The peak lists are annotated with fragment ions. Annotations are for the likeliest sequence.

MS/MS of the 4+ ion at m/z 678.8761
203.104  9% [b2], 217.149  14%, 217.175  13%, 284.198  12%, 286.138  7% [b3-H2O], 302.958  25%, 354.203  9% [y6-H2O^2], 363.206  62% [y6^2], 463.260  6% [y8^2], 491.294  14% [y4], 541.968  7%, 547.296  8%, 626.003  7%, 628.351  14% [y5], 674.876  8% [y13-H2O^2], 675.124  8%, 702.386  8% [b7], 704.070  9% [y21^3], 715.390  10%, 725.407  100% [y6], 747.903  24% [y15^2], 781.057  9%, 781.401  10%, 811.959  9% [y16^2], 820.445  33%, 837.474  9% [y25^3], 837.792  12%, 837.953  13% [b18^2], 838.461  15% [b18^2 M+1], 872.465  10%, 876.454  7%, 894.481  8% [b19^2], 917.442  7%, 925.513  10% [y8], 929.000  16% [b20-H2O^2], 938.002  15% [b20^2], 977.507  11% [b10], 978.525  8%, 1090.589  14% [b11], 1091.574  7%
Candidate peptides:
  TTTGNKVFGALKGAVDGGLSIPHSTKR, 90%
Calculated monoisotopic mass: 2711.4719 Da
Precursor mass error: +1.3 ppm
Backbone bonds with an ion: 12 of 26
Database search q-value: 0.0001
Residues the ladder does not order: T3-K6, F8-A10, G13-G18, S24-R27

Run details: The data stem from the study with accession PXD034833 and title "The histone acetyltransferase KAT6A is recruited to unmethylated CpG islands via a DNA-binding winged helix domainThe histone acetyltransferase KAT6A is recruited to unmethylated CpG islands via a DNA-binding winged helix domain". organism=Homo sapiens. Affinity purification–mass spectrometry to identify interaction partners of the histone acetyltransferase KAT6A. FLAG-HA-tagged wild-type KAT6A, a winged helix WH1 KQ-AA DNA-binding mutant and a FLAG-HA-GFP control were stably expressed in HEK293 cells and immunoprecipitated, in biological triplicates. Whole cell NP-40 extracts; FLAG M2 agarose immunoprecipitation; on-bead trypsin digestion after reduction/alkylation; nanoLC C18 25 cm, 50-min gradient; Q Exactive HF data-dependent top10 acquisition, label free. Sample conditions: strain: HEK293; material: cells; extract: FLAG immunoprecipitation. The sample was digested using trypsin. Acquired on Q Exactive HF with HCD.